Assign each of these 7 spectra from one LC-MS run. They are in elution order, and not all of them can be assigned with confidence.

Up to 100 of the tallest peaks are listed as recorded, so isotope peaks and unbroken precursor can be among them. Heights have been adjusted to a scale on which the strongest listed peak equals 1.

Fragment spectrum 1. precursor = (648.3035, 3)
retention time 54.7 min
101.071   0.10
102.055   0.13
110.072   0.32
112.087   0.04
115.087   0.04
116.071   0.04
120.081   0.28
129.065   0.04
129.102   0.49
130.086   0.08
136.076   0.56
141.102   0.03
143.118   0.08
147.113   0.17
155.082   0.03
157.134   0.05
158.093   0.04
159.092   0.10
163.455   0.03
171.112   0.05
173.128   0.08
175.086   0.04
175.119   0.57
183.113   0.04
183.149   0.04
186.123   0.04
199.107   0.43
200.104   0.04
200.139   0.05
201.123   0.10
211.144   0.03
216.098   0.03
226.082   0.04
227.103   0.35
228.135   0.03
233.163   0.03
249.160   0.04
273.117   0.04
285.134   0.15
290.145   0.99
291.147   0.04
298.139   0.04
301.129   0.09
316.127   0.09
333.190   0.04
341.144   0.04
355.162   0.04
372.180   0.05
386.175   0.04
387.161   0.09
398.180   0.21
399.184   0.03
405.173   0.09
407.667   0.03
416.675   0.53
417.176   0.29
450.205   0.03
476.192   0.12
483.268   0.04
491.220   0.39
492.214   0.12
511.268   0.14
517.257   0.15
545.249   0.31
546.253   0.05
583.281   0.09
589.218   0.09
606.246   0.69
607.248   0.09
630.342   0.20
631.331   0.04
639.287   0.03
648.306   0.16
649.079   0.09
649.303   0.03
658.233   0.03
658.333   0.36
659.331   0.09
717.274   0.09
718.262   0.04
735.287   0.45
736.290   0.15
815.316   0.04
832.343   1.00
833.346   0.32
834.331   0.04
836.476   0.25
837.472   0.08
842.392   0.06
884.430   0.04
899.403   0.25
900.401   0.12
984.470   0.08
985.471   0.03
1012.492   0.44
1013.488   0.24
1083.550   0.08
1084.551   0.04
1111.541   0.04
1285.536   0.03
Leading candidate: IPYHFPEAGVPENSN[Deamidated]DR
Probability correct: 90%
Other possibilities: IPYHFPEAGVPEN[Deamidated]SNDR (10%)
Identified fragments (top candidate):
y1 175.119
y2 290.145
y3 405.173
y5 606.246
y6 735.287
y7 832.343
y7(2+) 416.675
b2 211.144
b4 511.268
b5 658.333
b7 884.430
b9 1012.492
y1-NH3 158.093
y2-NH3 273.117
y3-H2O 387.161
y5-NH3 589.218
y6-H2O 717.274
y6-NH3 718.262
y7-NH3 815.316
y7-H2O(2+) 407.667
a2 183.149
a4 483.268
a5 630.342
p(3+) 648.306
int AG-CO 101.071
int AG 129.065
int PE-CO 199.107
int PE 227.103
int AGV 228.135
int HF 285.134
int PEA 298.139
int YH 301.129
int PEN 341.144
int PEAG 355.162
int PYH 398.180
int PYHF 545.249
int PENSN[Deamidated]D 658.233
immonium E 102.055
immonium H 110.072
immonium R-NH3 112.087
immonium F 120.081
immonium Y 136.076
y2 13C 291.147
int PYH 13C 399.184
y7(2+) 13C 417.176
int PYHF 13C 546.253
y5 13C 607.248
b5 13C 659.331
y6 13C 736.290
y7 13C 833.346
b9 13C 1013.488

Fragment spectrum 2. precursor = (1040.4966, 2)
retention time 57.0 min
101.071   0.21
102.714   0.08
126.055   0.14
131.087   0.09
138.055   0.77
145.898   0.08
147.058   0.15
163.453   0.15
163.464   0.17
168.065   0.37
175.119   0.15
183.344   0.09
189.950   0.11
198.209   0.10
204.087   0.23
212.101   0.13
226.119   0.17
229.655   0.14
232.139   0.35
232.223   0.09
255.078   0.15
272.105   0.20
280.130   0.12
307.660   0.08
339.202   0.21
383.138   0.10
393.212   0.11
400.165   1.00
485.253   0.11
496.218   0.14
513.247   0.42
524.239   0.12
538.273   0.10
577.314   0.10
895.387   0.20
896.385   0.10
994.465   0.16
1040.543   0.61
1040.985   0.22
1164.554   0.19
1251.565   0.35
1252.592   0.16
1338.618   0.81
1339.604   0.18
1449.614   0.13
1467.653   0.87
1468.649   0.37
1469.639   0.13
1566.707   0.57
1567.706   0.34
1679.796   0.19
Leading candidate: C[+71.0371]PQLVESSGLVNEQYEGR selected as M+1
Probability correct: 90%
Other possibilities: none
Identified fragments:
y1 175.119
y2 232.139
y4 524.239
y7 895.387
y8 994.465
y10 1164.554
y11 1251.565
y12 1338.618
y13 1467.653
y14 1566.707
y15 1679.796
b2 272.105
b3 400.165
b4 513.247
b3-NH3 383.138
b4-NH3 496.218
a1 147.058
a4 485.253
int PQ 226.119
int PQL 339.202
immonium Q 101.071
y7 13C 896.385
y13 13C 1468.649
y14 13C 1567.706

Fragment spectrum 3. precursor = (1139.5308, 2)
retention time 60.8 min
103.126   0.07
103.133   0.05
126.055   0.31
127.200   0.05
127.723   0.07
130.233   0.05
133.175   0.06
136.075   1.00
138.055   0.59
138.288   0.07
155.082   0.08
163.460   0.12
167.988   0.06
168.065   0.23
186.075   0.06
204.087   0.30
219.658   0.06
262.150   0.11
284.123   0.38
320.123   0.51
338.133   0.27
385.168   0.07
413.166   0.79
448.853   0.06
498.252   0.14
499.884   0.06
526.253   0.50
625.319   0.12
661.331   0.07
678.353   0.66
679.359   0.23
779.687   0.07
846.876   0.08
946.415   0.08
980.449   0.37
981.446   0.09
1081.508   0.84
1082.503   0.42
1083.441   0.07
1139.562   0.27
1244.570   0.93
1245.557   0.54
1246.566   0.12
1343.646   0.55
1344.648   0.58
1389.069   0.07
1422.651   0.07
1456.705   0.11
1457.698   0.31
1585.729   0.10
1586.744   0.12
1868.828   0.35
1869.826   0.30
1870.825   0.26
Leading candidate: SSYAPGEEIVYTC[+71.0371]QPGYVSR selected as M+1
Probability correct: 90%
Other possibilities: none
Identified fragments:
y2 262.150
y6 678.353
y8 980.449
y9 1081.508
y10 1244.570
y11 1343.646
y12 1456.705
b3 338.133
y6-NH3 661.331
b3-H2O 320.123
int PG 155.082
int PGE 284.123
int PGEE 413.166
int PGEEIV 625.319
immonium Y 136.075
y6 13C 679.359
y8 13C 981.446
y9 13C 1082.503
y11 13C 1344.648
y12 13C 1457.698

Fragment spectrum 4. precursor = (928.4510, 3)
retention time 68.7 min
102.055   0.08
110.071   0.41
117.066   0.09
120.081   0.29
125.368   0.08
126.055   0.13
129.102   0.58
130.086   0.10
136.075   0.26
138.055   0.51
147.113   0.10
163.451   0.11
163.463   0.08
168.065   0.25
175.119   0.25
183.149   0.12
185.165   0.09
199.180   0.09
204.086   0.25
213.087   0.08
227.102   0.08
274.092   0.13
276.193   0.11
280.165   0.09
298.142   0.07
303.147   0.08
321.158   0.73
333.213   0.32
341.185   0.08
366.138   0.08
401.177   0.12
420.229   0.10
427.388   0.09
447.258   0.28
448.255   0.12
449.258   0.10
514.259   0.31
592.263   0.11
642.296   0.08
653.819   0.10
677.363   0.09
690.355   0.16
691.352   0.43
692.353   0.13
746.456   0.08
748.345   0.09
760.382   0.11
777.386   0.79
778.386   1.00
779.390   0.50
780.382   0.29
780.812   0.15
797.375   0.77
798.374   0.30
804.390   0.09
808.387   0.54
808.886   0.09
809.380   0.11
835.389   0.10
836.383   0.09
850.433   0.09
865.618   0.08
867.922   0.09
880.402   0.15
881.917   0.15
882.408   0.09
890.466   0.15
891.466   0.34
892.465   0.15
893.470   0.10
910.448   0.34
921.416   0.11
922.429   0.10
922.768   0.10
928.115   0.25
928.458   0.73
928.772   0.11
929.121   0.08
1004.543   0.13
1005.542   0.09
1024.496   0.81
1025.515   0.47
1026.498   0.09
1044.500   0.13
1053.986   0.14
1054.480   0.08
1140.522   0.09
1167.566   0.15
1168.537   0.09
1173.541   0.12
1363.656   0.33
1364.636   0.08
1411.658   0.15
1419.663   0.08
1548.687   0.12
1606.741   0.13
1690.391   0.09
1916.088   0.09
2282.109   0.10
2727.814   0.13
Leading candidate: RDELPADLNPLEHDFVEDKEVC[+71.0371]K selected as M+1
Probability correct: 90%
Other possibilities: none
Identified fragments:
y1 147.113
y2 321.158
y3 420.229
y5 677.363
y7 921.416
y9 1167.566
y11 1419.663
y12 1548.687
b3 401.177
b4 514.259
b7 797.375
b8 910.448
b9 1024.496
b12 1363.656
b14(2+) 808.387
b15(2+) 881.917
y1-H2O 129.102
y1-NH3 130.086
y2-H2O 303.147
b18-H2O(2+) 1044.500
b20-NH3(2+) 1173.541
p(3+) 928.115
immonium E 102.055
immonium H 110.071
immonium F 120.081
b7 13C 798.374
b14(2+) 13C 808.886

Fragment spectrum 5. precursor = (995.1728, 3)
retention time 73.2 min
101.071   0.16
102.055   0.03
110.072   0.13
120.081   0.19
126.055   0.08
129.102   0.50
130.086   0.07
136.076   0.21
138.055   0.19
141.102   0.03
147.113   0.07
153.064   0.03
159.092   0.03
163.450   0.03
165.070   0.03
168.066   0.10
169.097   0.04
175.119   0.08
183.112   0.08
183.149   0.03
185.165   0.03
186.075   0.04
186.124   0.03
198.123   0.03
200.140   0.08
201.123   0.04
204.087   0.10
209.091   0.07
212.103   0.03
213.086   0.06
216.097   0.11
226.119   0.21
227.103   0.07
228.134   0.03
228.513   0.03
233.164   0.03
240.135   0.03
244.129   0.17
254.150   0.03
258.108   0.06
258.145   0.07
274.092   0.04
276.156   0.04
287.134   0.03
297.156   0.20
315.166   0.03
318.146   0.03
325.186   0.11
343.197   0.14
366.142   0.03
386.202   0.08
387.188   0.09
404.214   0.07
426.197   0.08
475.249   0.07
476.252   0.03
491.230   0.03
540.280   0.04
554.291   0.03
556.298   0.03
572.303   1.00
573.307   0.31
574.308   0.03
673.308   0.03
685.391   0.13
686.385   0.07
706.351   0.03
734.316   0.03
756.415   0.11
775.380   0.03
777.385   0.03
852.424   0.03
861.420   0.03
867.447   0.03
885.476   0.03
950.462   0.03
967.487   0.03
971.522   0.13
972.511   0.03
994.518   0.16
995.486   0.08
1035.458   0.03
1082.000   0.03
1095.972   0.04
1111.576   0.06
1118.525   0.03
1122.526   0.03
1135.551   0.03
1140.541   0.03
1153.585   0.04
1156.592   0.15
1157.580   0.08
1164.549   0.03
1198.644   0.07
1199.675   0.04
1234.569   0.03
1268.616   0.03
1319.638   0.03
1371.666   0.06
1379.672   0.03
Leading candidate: DKVNTFFSTLKEEASQGQSQALPAQEK selected as M+2
Probability correct: 85%
Other possibilities: DKVNTFFSTLKEEASQGQ[Deamidated]SQALPAQEK selected as M+1 (5%); DKVNTFFSTLKEEASQGQSQ[Deamidated]ALPAQEK selected as M+1 (5%)
Identified fragments (top candidate):
y1 147.113
y2 276.156
y3 404.214
y4 475.249
y5 572.303
y6 685.391
y7 756.415
y9 971.522
y11 1156.592
y13 1371.666
b2 244.129
b3 343.197
b7 852.424
b10 1153.585
y1-H2O 129.102
y1-NH3 130.086
y2-H2O 258.145
y3-H2O 386.202
y3-NH3 387.188
y5-H2O 554.291
y8-NH3 867.447
y15-H2O(2+) 777.385
b2-H2O 226.119
b2-NH3 227.103
b3-H2O 325.186
b5-H2O 540.280
b21-NH3(2+) 1140.541
int PA-CO 141.102
int PA 169.097
int NT 216.097
int QE 258.108
int ASQ 287.134
int PAQ 297.156
int VNT 315.166
int PAQE 426.197
immonium Q 101.071
immonium E 102.055
immonium F 120.081
y4 13C 476.252
y5 13C 573.307
y5 13C2 574.308

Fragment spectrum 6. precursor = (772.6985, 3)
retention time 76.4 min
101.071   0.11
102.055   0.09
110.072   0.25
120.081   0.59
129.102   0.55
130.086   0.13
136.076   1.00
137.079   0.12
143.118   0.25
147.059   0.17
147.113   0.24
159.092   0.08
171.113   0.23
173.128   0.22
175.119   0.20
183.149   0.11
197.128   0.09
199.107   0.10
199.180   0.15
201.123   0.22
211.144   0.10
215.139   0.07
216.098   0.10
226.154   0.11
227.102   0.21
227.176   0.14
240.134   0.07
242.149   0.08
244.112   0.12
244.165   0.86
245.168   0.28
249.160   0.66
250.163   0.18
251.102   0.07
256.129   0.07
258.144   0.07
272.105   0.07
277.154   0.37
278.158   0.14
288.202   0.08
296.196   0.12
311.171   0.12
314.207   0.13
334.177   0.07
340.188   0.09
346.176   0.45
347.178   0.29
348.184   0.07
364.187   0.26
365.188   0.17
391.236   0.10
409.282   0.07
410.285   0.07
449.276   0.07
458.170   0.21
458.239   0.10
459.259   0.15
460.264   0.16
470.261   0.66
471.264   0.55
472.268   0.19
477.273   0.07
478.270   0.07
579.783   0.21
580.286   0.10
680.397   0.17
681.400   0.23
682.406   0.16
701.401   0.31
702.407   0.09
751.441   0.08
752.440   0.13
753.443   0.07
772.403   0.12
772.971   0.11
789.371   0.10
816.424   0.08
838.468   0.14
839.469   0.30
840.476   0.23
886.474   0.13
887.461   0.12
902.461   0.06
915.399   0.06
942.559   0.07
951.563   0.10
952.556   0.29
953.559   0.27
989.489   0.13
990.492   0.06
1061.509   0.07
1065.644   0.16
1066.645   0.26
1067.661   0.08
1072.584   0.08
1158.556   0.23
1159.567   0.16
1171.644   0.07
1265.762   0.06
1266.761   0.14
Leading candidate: AVASFFSSSC[+71.0371]VPC[+71.0371]ADPVNFPK selected as M+1
Probability correct: 90%
Other possibilities: none
Identified fragments:
y1 147.113
y2 244.165
y3 391.236
y6 701.401
y7 816.424
y8 887.461
y9 1061.509
y10 1158.556
y10(2+) 579.783
b2 171.113
b3 242.149
y1-H2O 129.102
y1-NH3 130.086
y2-H2O 226.154
b4-H2O 311.171
b5-H2O 458.239
a2 143.118
int VAS-H2O 240.134
int VAS 258.144
int PC[+71.0371]AD 458.170
immonium F 120.081
y2 13C 245.168
y10(2+) 13C 580.286
y6 13C 702.407
y10 13C 1159.567

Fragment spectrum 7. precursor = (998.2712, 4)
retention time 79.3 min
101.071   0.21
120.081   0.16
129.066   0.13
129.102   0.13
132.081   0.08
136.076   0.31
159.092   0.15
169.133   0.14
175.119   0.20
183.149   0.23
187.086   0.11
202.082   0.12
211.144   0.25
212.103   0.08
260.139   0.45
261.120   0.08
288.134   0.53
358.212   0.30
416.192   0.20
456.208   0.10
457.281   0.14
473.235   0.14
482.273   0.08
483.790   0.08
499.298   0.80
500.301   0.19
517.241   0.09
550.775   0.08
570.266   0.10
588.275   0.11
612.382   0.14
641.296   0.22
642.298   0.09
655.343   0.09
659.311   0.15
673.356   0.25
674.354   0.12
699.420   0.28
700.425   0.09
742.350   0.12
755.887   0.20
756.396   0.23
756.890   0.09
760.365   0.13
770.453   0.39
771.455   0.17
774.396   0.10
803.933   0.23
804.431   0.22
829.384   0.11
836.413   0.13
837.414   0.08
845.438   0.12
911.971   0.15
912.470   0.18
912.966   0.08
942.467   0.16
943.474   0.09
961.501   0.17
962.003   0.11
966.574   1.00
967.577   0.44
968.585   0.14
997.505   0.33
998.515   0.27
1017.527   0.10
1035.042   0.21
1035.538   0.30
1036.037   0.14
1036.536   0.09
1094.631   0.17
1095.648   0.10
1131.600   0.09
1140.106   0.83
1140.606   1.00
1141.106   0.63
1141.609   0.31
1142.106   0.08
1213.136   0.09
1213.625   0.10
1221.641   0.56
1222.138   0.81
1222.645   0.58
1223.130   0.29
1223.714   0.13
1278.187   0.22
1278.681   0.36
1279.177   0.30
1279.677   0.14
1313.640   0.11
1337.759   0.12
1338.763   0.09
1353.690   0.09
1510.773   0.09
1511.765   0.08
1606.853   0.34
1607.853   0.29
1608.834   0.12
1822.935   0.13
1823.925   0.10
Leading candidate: TWQTAATSLSASNLIYPIFVTDGPDDKQPVASLPGVAR selected as M+3
Probability correct: 70%
Other possibilities: TWQTAATSLSASN[Deamidated]LIYPIFVTDGPDDKQPVASLPGVAR selected as M+2 (25%)
Identified fragments (top candidate):
y1 175.119
y5 499.298
y6 612.382
y7 699.420
y8 770.453
y10 966.574
y10(2+) 483.790
y11 1094.631
y13 1337.759
y16 1606.853
y16(2+) 803.933
y18 1822.935
y18(2+) 911.971
y19(2+) 961.501
y20(2+) 1035.042
y22(2+) 1140.106
y23(2+) 1221.641
y24(2+) 1278.187
b2 288.134
b3 416.192
b4 517.241
b5 588.275
b6 659.311
b7 760.365
y5-NH3 482.273
y22-NH3(2+) 1131.600
y23-NH3(2+) 1213.136
b5-H2O 570.266
b6-H2O 641.296
b7-H2O 742.350
b8-H2O 829.384
b9-H2O 942.467
a2 260.139
int PI-CO 183.149
int SN 202.082
int PI 211.144
int PIF 358.212
int PDDK 456.208
int PIFV 457.281
int PIFVTD 673.356
immonium Q 101.071
immonium F 120.081
immonium Y 136.076
immonium W 159.092
y5 13C 500.301
b6-H2O 13C 642.298
int PIFVTD 13C 674.354
y7 13C 700.425
y8 13C 771.455
y16(2+) 13C 804.431
y18(2+) 13C 912.470
y18(2+) 13C2 912.966
b9-H2O 13C 943.474
y19(2+) 13C 962.003
y10 13C 967.577
y10 13C2 968.585
y20(2+) 13C 1035.538
y20(2+) 13C2 1036.037
y20(2+) 13C3 1036.536
y22(2+) 13C 1140.606
y22(2+) 13C2 1141.106
y22(2+) 13C3 1141.609
y23(2+) 13C 1222.138
y23(2+) 13C2 1222.645
y24(2+) 13C 1278.681
y24(2+) 13C2 1279.177
y24(2+) 13C3 1279.677
y13 13C 1338.763
y16 13C 1607.853
y18 13C 1823.925

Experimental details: Sample organism: Sus scrofa domesticus. The sample: strain: primary endometrial cells; material: extracellular vesicles from cell culture medium; medium: DMEM without fetal bovine serum. For digestion, trypsin was used. MS/MS acquired on Q Exactive.